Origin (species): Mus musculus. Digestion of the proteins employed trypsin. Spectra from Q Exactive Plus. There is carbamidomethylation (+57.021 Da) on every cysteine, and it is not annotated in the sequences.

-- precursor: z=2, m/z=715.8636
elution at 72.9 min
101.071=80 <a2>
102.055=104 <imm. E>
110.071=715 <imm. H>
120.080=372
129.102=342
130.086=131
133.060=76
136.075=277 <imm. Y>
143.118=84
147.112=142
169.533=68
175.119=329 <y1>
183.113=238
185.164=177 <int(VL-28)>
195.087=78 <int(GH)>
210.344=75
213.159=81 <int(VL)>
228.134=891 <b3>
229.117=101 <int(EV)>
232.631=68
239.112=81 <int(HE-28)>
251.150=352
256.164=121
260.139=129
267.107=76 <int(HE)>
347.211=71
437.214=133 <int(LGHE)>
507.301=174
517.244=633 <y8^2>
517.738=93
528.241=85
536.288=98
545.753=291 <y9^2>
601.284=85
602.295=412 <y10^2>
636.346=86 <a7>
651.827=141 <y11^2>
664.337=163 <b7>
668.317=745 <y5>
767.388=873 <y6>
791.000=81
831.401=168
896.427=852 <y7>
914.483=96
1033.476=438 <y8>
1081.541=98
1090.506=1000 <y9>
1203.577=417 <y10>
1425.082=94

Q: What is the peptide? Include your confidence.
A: GAVLGHEVGYCIR
Chance of being right: 0.99
Competing matches: -

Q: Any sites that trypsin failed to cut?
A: Zero.